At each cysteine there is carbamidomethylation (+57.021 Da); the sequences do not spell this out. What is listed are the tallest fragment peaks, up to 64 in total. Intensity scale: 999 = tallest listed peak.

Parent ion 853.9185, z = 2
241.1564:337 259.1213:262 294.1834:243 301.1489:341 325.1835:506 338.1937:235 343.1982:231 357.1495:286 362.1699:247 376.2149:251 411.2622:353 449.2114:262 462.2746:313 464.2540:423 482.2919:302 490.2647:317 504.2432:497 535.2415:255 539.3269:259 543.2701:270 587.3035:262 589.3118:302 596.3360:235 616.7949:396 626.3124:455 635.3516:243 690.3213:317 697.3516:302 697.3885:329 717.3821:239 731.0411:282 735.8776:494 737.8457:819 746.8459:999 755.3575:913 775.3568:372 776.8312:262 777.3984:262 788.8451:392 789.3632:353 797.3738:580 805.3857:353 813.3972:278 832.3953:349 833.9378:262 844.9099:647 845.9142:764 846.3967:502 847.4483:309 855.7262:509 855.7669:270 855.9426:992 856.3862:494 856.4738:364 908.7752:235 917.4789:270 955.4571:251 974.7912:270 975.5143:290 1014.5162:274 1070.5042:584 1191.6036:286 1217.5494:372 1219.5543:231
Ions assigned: 376.2149 y3 +TQK; 626.3124 y5 +YS; 755.3575 y6 +E; 955.4571 y8 +SI; 1070.5042 y9 +D; 1217.5494 y10 +F; 746.8459 y12^2 +QF; 797.3738 y13^2 +T; 343.1982 b3 +ITQ; 490.2647 b4 +F; 737.8457 y12-H2O^2; 325.1835 b3-H2O; 844.9099 precursor-H2O^2
Plausible peptides:
1) ITQFFDSIEYSTQK	99%
Modified residues: none | Molecular formula: C78H115N17O26 | Calculated monoisotopic mass: 1705.8199 Da | Precursor mass error: +1.5 ppm | Explained intensity: 29% | Bond coverage: 9 of 13 | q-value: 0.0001 | Stretches of unproven order: S7-I8, Y10-S11, T12-K14

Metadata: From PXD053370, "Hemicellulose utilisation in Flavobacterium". In terms of species, the sample is from Flavobacterium sp. F52. Recorded for this sample: material: whole cells; medium: minimal A medium with glucose. Digestion enzyme: trypsin. The mass spectrometer used for acquisition was Orbitrap Fusion.